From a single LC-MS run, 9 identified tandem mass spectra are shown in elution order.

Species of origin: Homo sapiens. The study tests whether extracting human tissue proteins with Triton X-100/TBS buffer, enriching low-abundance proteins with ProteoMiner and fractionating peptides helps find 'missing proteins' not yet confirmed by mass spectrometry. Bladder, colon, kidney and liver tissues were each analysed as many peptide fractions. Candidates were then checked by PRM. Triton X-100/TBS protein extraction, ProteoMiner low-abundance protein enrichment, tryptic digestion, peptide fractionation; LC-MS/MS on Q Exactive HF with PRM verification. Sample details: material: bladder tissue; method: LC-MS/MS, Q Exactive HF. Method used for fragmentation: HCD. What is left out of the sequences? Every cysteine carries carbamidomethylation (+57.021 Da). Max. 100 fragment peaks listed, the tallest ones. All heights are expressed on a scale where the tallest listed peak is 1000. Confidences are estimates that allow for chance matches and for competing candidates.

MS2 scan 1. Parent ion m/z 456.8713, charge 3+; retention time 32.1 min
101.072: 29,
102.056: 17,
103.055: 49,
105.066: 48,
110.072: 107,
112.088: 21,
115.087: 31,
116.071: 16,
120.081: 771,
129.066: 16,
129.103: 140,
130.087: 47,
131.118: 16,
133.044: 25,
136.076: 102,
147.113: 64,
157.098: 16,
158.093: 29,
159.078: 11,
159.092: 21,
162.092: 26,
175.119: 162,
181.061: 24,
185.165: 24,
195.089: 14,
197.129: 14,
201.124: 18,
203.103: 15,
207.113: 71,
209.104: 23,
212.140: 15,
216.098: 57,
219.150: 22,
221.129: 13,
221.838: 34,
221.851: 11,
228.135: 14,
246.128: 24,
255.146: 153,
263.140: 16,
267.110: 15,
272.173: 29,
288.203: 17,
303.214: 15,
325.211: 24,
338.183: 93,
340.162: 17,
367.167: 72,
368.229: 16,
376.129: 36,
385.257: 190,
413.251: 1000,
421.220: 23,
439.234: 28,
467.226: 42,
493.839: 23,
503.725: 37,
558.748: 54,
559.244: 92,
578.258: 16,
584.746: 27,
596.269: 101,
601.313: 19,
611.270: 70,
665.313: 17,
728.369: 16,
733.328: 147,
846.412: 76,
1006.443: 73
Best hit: FSQCLHEEYR (prob. 0.99)
Error: -0.6 ppm
Matched intensity: 49%
Species: Homo sapiens
Peak assignments: 120.081 (immonium F), 175.119 (y(1)), 733.328 (y(5)), 110.072 (immonium H), 136.076 (immonium Y), 596.269 (y(4)), 338.183 (y(2)), 559.244 (y(8)-NH3++), 846.412 (y(6)), 1006.443 (y(7)), 367.167 (y(5)++), 207.113 (a(2)), 611.270 (y(9)++), 216.098 (internal SQ), 558.748 (y(8)-H2O++), 467.226 (y(3)), 503.725 (y(7)++), 376.129 (internal SQC), 158.093 (y(1)-NH3), 101.072 (immonium Q), 133.044 (immonium C(cam)), 112.088 (immonium R-NH3), 102.056 (immonium E), 578.258 (y(4)-H2O), 267.110 (internal HE)

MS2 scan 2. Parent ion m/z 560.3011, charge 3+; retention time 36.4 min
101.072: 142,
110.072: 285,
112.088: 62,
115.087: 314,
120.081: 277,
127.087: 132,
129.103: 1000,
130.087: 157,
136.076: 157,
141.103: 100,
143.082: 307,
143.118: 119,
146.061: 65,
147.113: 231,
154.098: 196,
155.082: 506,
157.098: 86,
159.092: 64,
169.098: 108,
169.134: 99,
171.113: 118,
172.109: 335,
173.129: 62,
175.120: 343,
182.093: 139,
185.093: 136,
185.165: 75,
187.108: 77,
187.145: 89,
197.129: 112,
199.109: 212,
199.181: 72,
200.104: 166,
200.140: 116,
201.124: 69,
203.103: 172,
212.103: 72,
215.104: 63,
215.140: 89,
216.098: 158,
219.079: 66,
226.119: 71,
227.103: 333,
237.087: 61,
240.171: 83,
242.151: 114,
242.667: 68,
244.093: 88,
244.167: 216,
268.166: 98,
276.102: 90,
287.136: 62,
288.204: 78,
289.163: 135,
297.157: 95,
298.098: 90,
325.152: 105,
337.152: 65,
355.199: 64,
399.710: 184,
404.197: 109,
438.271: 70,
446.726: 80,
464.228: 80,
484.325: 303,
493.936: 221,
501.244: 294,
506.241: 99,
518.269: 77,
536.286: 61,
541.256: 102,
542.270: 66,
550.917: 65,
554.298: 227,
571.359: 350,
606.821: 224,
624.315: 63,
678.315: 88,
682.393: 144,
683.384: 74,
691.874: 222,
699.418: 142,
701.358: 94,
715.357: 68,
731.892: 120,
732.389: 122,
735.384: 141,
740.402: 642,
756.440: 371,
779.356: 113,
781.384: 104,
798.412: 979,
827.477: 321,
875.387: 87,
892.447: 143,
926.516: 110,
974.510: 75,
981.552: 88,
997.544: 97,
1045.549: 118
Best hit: QAPGLSQAKPSLPDRN (prob. 0.99)
Error: +1.0 ppm
Matched intensity: 33%
Species: Homo sapiens
Peak assignments: 798.412 (y(7)), 740.402 (y(14)++), 172.109 (a(2)), 501.244 (y(4)), 554.298 (b(6)), 606.821 (y(11)++), 691.874 (y(13)++), 493.936 (y(14)+++), 399.710 (y(7)++), 200.104 (b(2)), 101.072 (a(1)), 735.384 (b(8)-H2O), 182.093 (b(2)-H2O), 289.163 (y(2)), 732.389 (y(14)-NH3++ M+1), 731.892 (y(14)-NH3++), 926.516 (y(8)), 781.384 (y(7)-NH3), 268.166 (internal PGL), 997.544 (y(9)), 297.157 (b(3)), 701.358 (y(6)), 226.119 (internal APG), 337.152 (b(4)-NH3), 355.199 (internal PGLS), 287.136 (internal SQA), 112.088 (immonium R-NH3), 536.286 (b(6)-H2O)

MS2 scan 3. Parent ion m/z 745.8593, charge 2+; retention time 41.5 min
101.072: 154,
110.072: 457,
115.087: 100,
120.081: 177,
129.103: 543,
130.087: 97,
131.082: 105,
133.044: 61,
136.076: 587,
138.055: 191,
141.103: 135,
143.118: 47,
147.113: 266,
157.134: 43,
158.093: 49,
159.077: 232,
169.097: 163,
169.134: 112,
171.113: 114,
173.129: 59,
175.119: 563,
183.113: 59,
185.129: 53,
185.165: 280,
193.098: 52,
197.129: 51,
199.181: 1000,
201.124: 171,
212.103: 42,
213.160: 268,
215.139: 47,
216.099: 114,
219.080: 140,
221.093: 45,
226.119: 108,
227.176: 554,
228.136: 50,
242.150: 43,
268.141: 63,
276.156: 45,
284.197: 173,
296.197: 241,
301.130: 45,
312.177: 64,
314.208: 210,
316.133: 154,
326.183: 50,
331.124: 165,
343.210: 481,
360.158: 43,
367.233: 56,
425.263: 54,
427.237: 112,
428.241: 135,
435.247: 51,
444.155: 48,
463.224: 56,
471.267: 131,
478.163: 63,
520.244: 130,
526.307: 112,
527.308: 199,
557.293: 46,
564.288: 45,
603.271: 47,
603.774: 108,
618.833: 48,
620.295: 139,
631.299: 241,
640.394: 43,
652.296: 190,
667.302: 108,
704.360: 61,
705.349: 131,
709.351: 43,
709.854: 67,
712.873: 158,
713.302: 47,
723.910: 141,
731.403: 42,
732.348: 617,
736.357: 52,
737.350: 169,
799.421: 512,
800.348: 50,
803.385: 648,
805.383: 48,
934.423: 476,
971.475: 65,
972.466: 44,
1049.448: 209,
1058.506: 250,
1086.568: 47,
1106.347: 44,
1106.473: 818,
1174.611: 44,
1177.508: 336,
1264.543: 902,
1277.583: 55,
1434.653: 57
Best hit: LLSAGDMATCQPAR (prob. 0.99)
Error: +1.6 ppm
Matched intensity: 54%
Species: Homo sapiens
Peak assignments: 199.181 (a(2)), 1264.543 (y(12)), 1106.473 (y(10)), 803.385 (y(7)), 732.348 (y(6)), 175.119 (y(1)), 227.176 (b(2)), 343.210 (y(3)), 934.423 (y(8)), 1177.508 (y(11)), 296.197 (b(3)-H2O), 631.299 (y(5)), 159.077 (internal SA), 314.208 (b(3)), 1049.448 (y(9)), 201.124 (internal LS), 737.350 (p-NH3++), 331.124 (internal SAGD), 169.097 (internal PA), 101.072 (immonium Q), 141.103 (internal PA-CO), 471.267 (y(4)), 216.099 (internal SAG), 226.119 (internal QP), 131.082 (internal SA-CO), 133.044 (immonium C(cam)), 183.113 (internal LS-H2O), 173.129 (internal LS-CO), 367.233 (b(4)-H2O), 326.183 (y(3)-NH3), 158.093 (y(1)-NH3), 557.293 (b(6))

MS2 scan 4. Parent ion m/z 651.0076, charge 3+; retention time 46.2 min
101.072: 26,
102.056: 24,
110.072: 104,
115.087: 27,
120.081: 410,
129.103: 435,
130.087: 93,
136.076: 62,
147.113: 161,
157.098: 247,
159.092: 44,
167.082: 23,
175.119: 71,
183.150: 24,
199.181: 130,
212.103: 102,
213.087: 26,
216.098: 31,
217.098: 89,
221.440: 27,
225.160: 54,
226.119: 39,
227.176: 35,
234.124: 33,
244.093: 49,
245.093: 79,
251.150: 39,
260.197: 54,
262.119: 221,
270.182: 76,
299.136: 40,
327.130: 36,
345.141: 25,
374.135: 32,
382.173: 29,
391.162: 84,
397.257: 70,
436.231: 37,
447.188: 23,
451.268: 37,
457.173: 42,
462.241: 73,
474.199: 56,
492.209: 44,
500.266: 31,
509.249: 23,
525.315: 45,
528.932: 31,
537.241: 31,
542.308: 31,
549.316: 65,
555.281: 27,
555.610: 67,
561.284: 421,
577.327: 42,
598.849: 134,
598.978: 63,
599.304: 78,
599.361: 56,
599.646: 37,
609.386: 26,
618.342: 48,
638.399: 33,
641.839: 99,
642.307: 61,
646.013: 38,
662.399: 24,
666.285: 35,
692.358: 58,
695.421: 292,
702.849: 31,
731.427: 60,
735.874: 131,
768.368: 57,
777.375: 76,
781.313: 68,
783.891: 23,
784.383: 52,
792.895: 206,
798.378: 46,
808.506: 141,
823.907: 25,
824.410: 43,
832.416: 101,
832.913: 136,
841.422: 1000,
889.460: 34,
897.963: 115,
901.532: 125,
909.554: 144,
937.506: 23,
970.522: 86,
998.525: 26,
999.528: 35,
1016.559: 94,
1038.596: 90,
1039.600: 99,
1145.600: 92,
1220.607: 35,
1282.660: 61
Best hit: GVLPNSTHEDGILRPSMK (prob. 0.99)
Error: +0.9 ppm
Matched intensity: 53%
Species: Homo sapiens
Peak assignments: 841.422 (y(15)++), 129.103 (a(2)), 561.284 (y(15)+++), 157.098 (b(2)), 792.895 (y(14)++), 147.113 (y(1)), 832.913 (y(15)-NH3++), 735.874 (y(13)++), 199.181 (internal IL-CO), 901.532 (y(8)), 897.963 (y(16)++), 110.072 (immonium H), 212.103 (internal PN), 832.416 (y(15)-H2O++), 641.839 (y(11)++), 1016.559 (y(9)), 130.087 (y(1)-NH3), 1145.600 (y(10)), 270.182 (b(3)), 462.241 (y(4)), 598.978 (y(16)+++), 1282.660 (y(11)), 731.427 (y(6)), 692.358 (y(12)++), 784.383 (y(14)-NH3++), 618.342 (y(5)), 299.136 (internal PNS), 451.268 (y(8)++), 999.528 (y(9)-NH3), 666.285 (internal PNSTHE), 227.176 (internal IL), 500.266 (y(9)-NH3++), 537.241 (internal PNSTH), 102.056 (immonium E), 783.891 (y(14)-H2O++)

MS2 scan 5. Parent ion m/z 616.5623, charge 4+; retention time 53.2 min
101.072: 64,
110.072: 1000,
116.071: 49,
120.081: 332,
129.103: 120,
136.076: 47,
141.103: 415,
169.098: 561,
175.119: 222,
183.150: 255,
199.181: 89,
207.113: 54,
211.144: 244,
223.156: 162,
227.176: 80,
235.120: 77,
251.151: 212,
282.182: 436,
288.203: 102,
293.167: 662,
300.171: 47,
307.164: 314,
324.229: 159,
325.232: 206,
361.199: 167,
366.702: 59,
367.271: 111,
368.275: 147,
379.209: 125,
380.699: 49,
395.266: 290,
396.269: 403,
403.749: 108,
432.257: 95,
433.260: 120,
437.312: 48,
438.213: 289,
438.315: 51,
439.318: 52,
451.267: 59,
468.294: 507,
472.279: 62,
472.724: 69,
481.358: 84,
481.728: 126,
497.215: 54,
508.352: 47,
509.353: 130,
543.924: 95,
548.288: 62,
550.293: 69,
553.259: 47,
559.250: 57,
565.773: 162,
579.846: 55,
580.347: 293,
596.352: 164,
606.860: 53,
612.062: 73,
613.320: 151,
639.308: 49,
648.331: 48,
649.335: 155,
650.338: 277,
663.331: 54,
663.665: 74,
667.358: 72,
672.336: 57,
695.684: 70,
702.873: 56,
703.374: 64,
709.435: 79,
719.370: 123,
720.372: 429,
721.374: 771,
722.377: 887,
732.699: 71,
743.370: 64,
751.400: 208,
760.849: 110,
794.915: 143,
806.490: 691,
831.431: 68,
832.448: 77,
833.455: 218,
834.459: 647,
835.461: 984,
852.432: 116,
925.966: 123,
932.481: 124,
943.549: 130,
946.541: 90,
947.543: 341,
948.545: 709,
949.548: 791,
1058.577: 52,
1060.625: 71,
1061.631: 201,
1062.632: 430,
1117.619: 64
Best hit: HLQPHFDSPAFQDHPLQPPVR (prob. 0.99)
Error: -1.7 ppm
Matched intensity: 33%
Species: Homo sapiens
Peak assignments: 110.072 (immonium H), 806.490 (y(7)), 468.294 (y(4)), 120.081 (immonium F), 307.164 (b(5)++), 438.213 (b(7)++), 175.119 (y(1)), 251.151 (b(2)), 751.400 (y(13)++), 361.199 (b(3)-H2O), 596.352 (y(5)), 565.773 (b(10)++), 223.156 (a(2)), 613.320 (b(5)), 794.915 (y(14)++), 943.549 (y(8)), 481.728 (b(8)++), 379.209 (b(3)), 925.966 (y(16)++), 852.432 (y(15)++), 760.849 (b(13)++), 403.749 (y(7)++), 709.435 (y(6)), 663.665 (y(17)+++ M+1), 612.062 (p-H2O++++), 667.358 (y(11)++), 695.684 (y(18)+++), 472.724 (b(8)-H2O++), 703.374 (y(12)++ M+1), 743.370 (b(6)-NH3), 101.072 (immonium Q), 472.279 (y(8)++), 451.267 (y(4)-NH3), 559.250 (internal PAFQD), 702.873 (y(12)++), 663.331 (y(17)+++), 497.215 (internal PHFD), 1058.577 (y(9)), 639.308 (b(11)++), 380.699 (b(6)++), 553.259 (b(14)+++)

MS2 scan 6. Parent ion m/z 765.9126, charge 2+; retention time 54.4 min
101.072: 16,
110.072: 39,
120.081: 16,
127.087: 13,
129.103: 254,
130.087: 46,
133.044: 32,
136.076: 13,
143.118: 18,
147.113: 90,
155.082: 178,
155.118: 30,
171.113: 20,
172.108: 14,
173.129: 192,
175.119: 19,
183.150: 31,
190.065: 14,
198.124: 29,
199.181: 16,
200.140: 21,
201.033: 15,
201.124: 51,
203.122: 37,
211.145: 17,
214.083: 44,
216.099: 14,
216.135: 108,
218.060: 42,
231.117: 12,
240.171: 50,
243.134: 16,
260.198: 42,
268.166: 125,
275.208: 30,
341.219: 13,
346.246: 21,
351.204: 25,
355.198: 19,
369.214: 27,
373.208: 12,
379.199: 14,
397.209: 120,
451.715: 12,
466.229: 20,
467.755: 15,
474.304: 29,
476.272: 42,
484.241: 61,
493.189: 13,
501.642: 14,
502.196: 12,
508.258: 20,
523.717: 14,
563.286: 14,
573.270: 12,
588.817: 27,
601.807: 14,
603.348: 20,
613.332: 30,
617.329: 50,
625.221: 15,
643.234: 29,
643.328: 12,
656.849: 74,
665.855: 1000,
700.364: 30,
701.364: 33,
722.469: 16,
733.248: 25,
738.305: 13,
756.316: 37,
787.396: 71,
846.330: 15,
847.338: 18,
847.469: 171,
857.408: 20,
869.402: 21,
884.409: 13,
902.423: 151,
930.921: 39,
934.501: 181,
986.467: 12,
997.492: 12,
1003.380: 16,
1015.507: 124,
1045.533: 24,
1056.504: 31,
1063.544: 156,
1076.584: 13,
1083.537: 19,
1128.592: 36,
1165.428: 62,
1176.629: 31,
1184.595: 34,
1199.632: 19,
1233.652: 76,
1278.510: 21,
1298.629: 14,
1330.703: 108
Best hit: SIPGIESPFEQAKK (prob. 0.99)
Error: +1.1 ppm
Matched intensity: 65%
Species: Homo sapiens
Peak assignments: 665.855 (y(12)++), 129.103 (y(1)-H2O), 173.129 (a(2)), 934.501 (y(8)), 155.082 (internal PG), 847.469 (y(7)), 1063.544 (y(9)), 268.166 (internal IPG), 397.209 (internal PGIE), 1330.703 (y(12)), 147.113 (y(1)), 1233.652 (y(11)), 656.849 (y(12)-H2O++), 484.241 (internal PGIES), 201.124 (b(2)), 617.329 (y(11)++), 130.087 (y(1)-NH3), 701.364 (internal PFEQAK), 183.150 (internal IP-CO), 1176.629 (y(10)), 275.208 (y(2)), 474.304 (y(4)), 588.817 (y(10)++), 1045.533 (y(9)-H2O), 346.246 (y(3)), 200.140 (internal AK), 603.348 (y(5)), 171.113 (internal GI), 355.198 (b(4)), 143.118 (internal GI-CO), 211.145 (internal IP), 120.081 (immonium F), 243.134 (internal IE), 101.072 (immonium Q), 467.755 (y(8)++), 127.087 (internal PG-CO), 573.270 (internal PFEQA)

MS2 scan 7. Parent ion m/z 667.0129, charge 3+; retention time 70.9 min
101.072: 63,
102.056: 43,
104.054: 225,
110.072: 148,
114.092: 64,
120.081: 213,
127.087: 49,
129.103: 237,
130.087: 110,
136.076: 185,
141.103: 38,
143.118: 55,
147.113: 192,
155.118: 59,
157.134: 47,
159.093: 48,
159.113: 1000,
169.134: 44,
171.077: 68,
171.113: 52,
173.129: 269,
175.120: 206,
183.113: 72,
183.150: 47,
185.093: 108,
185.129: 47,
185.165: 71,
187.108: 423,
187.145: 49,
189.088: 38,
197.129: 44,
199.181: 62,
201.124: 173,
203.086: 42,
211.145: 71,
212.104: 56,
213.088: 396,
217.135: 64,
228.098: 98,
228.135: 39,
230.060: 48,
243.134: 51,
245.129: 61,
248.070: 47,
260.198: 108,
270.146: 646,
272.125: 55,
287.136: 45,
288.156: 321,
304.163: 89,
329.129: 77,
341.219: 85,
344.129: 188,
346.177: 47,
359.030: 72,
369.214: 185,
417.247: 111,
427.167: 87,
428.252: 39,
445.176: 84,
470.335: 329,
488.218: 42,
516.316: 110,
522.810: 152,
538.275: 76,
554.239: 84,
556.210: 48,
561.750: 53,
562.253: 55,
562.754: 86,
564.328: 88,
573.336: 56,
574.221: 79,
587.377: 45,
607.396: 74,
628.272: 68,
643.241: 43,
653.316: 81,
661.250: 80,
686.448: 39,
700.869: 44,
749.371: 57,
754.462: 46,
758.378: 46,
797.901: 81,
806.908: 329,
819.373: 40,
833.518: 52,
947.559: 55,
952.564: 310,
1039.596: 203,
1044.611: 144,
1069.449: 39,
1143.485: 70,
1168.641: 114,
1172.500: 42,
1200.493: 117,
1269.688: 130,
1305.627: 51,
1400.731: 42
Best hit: SVTVPDMTESPTFHPLLK (prob. 0.99)
Error: +1.8 ppm
Matched intensity: 65%
Species: Homo sapiens
Peak assignments: 159.113 (a(2)), 270.146 (b(3)-H2O), 187.108 (b(2)), 213.088 (internal PD), 806.908 (y(14)++), 470.335 (y(4)), 288.156 (b(3)), 952.564 (y(8)), 173.129 (internal VT-CO), 129.103 (y(1)-H2O), 104.054 (immonium M), 120.081 (immonium F), 1039.596 (y(9)), 147.113 (y(1)), 344.129 (internal PDM), 369.214 (b(4)-H2O), 201.124 (internal VT), 110.072 (immonium H), 1269.688 (y(11)), 1168.641 (y(10)), 130.087 (y(1)-NH3), 260.198 (y(2)), 185.093 (internal SP), 445.176 (internal PDMT), 797.901 (y(14)-H2O++), 661.250 (internal PDMTES), 574.221 (internal PDMTE), 607.396 (y(5)), 183.113 (internal VT-H2O), 211.145 (internal PL), 749.371 (y(13)-H2O++), 187.145 (y(3)++), 183.150 (internal PL-CO), 346.177 (internal PTF), 758.378 (y(13)++), 754.462 (y(6)), 169.134 (internal VP-CO), 197.129 (internal VP), 700.869 (y(12)++), 102.056 (immonium E), 1400.731 (y(12))

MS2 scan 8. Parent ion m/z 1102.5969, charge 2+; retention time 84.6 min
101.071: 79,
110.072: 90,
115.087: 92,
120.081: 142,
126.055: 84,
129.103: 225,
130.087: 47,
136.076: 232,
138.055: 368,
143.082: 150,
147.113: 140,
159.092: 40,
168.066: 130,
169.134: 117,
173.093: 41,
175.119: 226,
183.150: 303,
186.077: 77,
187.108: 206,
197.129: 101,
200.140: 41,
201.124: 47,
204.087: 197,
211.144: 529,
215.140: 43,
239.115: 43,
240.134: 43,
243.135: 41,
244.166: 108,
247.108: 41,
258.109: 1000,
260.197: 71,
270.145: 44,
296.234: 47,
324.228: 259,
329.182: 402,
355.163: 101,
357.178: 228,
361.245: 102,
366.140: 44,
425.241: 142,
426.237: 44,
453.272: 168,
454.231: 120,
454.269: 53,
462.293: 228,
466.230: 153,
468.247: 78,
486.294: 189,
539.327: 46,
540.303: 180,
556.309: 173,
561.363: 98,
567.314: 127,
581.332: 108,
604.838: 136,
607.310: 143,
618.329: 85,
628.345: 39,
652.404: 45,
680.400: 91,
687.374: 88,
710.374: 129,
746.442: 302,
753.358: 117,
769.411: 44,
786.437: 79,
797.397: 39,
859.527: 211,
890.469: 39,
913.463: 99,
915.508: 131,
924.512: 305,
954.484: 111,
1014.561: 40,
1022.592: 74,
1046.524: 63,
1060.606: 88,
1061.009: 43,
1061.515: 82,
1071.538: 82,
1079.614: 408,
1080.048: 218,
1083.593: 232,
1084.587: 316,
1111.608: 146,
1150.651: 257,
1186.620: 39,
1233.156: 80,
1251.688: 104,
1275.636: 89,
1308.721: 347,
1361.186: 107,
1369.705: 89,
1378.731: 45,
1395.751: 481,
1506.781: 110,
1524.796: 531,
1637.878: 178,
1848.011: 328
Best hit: AADVPLIESGTAGYLGQVTTIK (prob. 0.99)
Error: +2.6 ppm
Matched intensity: 62%
Species: Homo sapiens
Peak assignments: 258.109 (b(3)), 1524.796 (y(15)), 211.144 (internal PL), 1395.751 (y(14)), 1079.614 (y(10)), 329.182 (a(4)), 1308.721 (y(13)), 1848.011 (y(18)), 924.512 (y(18)++), 183.150 (internal PL-CO), 746.442 (y(7)), 324.228 (internal PLI), 1150.651 (y(11)), 136.076 (immonium Y), 462.293 (y(4)), 357.178 (b(4)), 129.103 (y(1)-H2O), 859.527 (y(8)), 540.303 (internal PLIES), 1637.878 (y(16)), 453.272 (internal PLIE), 143.082 (b(2)), 425.241 (internal DVPL), 147.113 (y(1)), 915.508 (y(18)-H2O++), 567.314 (b(6)), 454.231 (b(5)), 169.134 (internal VP-CO), 1506.781 (y(15)-H2O), 1251.688 (y(12)), 361.245 (y(3)), 197.129 (internal VP), 561.363 (y(5)), 115.087 (a(2)), 680.400 (b(7)), 101.071 (immonium Q), 1022.592 (y(9)), 260.197 (y(2)), 201.124 (internal VT), 130.087 (y(1)-NH3), 1378.731 (y(14)-NH3), 652.404 (a(7)), 426.237 (a(5)), 215.140 (internal TI), 243.135 (internal IE), 173.093 (internal TA)

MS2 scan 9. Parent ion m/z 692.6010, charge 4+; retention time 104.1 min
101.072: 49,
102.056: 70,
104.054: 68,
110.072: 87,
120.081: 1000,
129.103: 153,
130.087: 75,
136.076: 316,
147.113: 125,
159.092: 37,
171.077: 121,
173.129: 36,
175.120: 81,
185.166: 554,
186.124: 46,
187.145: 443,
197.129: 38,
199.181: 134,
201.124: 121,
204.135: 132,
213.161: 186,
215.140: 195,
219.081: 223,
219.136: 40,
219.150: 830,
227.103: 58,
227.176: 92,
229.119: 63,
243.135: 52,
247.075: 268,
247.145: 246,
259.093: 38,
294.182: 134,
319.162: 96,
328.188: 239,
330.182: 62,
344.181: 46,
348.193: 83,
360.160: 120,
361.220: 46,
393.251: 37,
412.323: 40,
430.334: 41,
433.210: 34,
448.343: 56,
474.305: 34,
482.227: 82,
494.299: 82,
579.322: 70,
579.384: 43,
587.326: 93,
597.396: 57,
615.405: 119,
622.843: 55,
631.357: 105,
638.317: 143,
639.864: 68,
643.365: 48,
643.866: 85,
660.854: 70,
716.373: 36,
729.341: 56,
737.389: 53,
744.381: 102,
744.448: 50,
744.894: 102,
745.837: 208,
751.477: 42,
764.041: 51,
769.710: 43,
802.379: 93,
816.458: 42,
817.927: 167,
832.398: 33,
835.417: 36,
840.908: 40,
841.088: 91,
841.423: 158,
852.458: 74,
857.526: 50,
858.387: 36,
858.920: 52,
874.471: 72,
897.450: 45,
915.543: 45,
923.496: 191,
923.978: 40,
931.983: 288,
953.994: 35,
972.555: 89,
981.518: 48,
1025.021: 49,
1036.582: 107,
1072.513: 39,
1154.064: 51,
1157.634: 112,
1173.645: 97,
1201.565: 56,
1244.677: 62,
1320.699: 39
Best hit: FVTLEEGKGDLEEYGQDLLHTVFK (prob. 0.99)
Error: -0.1 ppm
Matched intensity: 40%
Species: Homo sapiens
Peak assignments: 120.081 (immonium F), 219.150 (a(2)), 136.076 (immonium Y), 247.145 (b(2)), 841.423 (y(22)+++ M+1), 129.103 (y(1)-H2O), 294.182 (y(2)), 147.113 (y(1)), 1157.634 (y(10)), 631.357 (y(5)), 841.088 (y(22)+++), 972.555 (y(8)), 110.072 (immonium H), 348.193 (b(3)), 494.299 (y(4)), 130.087 (y(1)-NH3), 660.854 (y(11)++), 102.056 (immonium E), 579.322 (y(10)++), 330.182 (b(3)-H2O), 1154.064 (y(20)++), 857.526 (y(7)), 744.448 (y(6)), 1025.021 (y(18)++), 101.072 (immonium Q), 344.181 (internal TLE), 769.710 (y(20)+++), 1320.699 (y(11)), 197.129 (y(3)++), 393.251 (y(3)), 716.373 (y(12)-H2O++)